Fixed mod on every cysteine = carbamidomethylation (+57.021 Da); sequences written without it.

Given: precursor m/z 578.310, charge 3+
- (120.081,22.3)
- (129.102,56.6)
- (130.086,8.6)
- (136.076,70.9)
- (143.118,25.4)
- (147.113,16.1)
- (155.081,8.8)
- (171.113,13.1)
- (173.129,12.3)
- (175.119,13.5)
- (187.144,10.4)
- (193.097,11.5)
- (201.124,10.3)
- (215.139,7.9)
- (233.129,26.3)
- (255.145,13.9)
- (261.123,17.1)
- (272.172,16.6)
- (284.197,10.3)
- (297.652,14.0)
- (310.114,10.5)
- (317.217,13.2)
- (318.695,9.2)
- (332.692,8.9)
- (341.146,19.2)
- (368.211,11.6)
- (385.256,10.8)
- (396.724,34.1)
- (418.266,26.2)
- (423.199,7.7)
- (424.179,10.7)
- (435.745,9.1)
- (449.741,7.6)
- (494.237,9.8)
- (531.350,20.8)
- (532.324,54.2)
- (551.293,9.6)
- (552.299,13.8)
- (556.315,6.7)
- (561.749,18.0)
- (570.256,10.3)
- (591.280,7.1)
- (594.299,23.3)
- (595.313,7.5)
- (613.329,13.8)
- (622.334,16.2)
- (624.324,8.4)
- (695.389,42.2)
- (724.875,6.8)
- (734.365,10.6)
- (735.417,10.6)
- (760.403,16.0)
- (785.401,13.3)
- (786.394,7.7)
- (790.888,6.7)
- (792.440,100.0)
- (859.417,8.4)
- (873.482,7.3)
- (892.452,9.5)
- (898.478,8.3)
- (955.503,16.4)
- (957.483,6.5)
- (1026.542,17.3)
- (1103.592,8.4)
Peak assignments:
175.12: y1 +R
272.17: y2 +P
385.26: y3 +I
532.32: y4 +F
695.39: y5 +Y
792.44: y6 +P
396.72: y6(2+)
955.50: y7 +Y
1026.54: y8 +A
724.88: y12(2+)
594.30: b5
297.65: b5(2+)
255.15: y2-NH3
760.40: b7-H2O
129.10: a1
233.13: internal-YP-CO
261.12: internal-YP
310.11: internal-DGH
423.20: internal-DGHL
120.08: F immonium
136.08: Y immonium
Possible peptides:
- (+43.01)-LKDGHLAYPYFIPR - very likely
Mods: carbamylation on the N-terminus; Calculated mass: 1731.9097 Da; Matched intensity: 55%; Bonds covered: 10 of 13; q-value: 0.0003; Observed mass: 1731.908 Da

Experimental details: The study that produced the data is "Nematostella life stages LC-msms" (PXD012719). The sample analysed here came from Nematostella vectensis. The protein sample was treated with trypsin for digestion. The spectra come from Q Exactive, and fragmentation was by HCD.